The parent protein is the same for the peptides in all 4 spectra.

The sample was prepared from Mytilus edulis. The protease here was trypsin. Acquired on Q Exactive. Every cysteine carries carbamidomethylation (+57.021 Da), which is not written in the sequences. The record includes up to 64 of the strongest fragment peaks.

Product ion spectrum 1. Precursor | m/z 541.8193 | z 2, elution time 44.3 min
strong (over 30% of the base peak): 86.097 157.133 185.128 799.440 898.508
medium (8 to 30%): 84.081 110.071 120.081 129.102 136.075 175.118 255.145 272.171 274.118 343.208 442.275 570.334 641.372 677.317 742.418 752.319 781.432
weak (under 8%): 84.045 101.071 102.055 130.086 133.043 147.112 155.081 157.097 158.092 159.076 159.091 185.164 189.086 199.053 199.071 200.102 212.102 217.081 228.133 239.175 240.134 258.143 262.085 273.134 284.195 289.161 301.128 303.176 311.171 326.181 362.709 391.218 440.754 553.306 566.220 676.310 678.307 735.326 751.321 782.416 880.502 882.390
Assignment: ALVGTAQVAPR
Probability: 0.99
Fragment annotation: y8 = 799.44, L/I immonium = 86.10, a2 = 157.13, b2 = 185.13, y9 = 898.51, y5 = 570.33, int(VG-CO) = 129.10, y4 = 442.28, y3 = 343.21, y7 = 742.42, y2 = 272.17, y2-NH3 = 255.15, y8-H2O = 781.43, y1 = 175.12, y9-H2O = 880.50, int(VGT) = 258.14, Q-NH3 immonium = 84.05, y9-H2O^2+ = 440.75, y8-H2O^2+ = 391.22, y7-H2O^2+ = 362.71, y8-NH3 = 782.42, y3-NH3 = 326.18, int(AQ) = 200.10, int(VGT-H2O) = 240.13, y5-NH3 = 553.31, Q immonium = 101.07, int(QV) = 228.13, y1-NH3 = 158.09, int(VG) = 157.10, b3 = 284.20, int(GT) = 159.08

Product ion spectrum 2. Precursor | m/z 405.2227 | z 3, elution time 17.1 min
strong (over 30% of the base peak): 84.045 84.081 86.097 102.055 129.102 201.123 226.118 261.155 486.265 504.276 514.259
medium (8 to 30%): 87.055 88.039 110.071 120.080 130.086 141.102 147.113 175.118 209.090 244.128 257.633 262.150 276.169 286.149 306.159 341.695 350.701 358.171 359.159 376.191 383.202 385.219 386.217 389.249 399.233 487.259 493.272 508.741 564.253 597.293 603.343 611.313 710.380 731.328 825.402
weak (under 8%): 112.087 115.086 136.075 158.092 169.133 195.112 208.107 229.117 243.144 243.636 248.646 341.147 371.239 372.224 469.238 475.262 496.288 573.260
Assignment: DLREPVDKNK
Probability: 0.99
Fragment annotation: b4 = 514.26, K-NH3 immonium = 84.08, y1-H2O = 129.10, a2 = 201.12, y4 = 504.28, y2 = 261.16, E-H2O immonium = 84.05, L/I immonium = 86.10, y4-H2O = 486.27, E immonium = 102.06, y2-NH3 = 244.13, b3 = 385.22, b5 = 611.31, y3 = 389.25, a1 = 88.04, y1-NH3 = 130.09, int(REP) = 383.20, y1 = 147.11, y5 = 603.34, b5^2+ = 306.16, int(DKN) = 358.17, int(LRE) = 399.23, b6 = 710.38, int(RE) = 286.15, b4^2+ = 257.63, b7 = 825.40, y6-H2O^2+ = 341.70, y6^2+ = 350.70, N immonium = 87.06, y8^2+ = 493.27, R-NH3 immonium = 112.09, int(LREP) = 496.29, y3-NH3 = 372.22, y2-H2O = 243.14, y3-H2O = 371.24, b2 = 229.12, y4-H2O^2+ = 243.64

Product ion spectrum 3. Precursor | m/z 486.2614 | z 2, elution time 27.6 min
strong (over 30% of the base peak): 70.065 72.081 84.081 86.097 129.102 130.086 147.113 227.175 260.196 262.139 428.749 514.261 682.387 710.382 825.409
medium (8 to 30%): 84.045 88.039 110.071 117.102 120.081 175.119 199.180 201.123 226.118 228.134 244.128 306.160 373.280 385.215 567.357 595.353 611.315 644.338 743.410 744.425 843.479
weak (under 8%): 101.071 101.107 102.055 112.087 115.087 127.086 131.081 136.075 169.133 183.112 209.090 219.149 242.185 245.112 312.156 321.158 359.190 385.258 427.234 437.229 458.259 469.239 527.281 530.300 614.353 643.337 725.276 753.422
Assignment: DLREPVDK
Probability: 0.99
Fragment annotation: K-NH3 immonium = 84.08, y1-H2O = 129.10, y1 = 147.11, L/I immonium = 86.10, y1-NH3 = 130.09, b6 = 710.38, y2 = 262.14, V immonium = 72.08, P immonium = 70.07, a6 = 682.39, b7 = 825.41, b4 = 514.26, y7^2+ = 428.75, a2 = 201.12, b5 = 611.32, y6 = 743.41, b3 = 385.22, b5^2+ = 306.16, a1 = 88.04, y2-H2O = 244.13, E-H2O immonium = 84.05, int(PVD) = 312.16, y2-NH3 = 245.11, K immonium = 101.11, y4 = 458.26, E immonium = 102.06, R-NH3 immonium = 112.09

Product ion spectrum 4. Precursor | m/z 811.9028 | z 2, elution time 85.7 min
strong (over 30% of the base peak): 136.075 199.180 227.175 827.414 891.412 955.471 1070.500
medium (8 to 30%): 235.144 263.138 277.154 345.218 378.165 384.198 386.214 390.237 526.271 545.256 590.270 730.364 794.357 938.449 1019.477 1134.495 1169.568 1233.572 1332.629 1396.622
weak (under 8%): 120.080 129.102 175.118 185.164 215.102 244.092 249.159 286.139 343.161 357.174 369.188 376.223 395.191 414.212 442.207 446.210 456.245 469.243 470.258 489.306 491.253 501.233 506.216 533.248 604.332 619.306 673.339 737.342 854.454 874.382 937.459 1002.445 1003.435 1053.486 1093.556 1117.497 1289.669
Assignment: ILYVDQPGFGM(ox)PNR
Probability: 0.99
Fragment annotation: y8-CH4SO = 827.41, y8 = 891.41, y10-CH4SO = 1070.50, b2 = 227.18, Y immonium = 136.08, a2 = 199.18, y9-CH4SO = 955.47, y10 = 1134.50, int(YV-CO) = 235.14, b3 = 390.24, y11-CH4SO = 1169.57, y12-CH4SO = 1332.63, y3 = 386.21, y9 = 1019.48, int(YV) = 263.14, y11 = 1233.57, int(YVD) = 378.17, y7 = 794.36, y5 = 590.27, y5-CH4SO = 526.27, y7-CH4SO = 730.36, y12 = 1396.62, int(LY) = 277.15, int(DQ) = 244.09, y9-NH3 = 1002.45, y1 = 175.12, y3-NH3 = 369.19, int(LY-CO) = 249.16, int(VDQ) = 343.16, y8^2+ = 446.21, int(VD) = 215.10, y6-CH4SO = 673.34, F immonium = 120.08, b4 = 489.31, y4 = 533.25, y8-CH4SO^2+ = 414.21, y6 = 737.34, int(LYV) = 376.22, y8-NH3 = 874.38, b5 = 604.33

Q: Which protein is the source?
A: MMEL1 (MEDL_17309, A0A8S3R7I6).

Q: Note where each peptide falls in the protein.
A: ILYVDQPGFGMPNR (251-264), ALVGTAQVAPR (421-431), DLREPVDK (548-555), DLREPVDKNK (548-557).

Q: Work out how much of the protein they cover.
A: The peptides cover 35 of the 776 residues, i.e. 5%.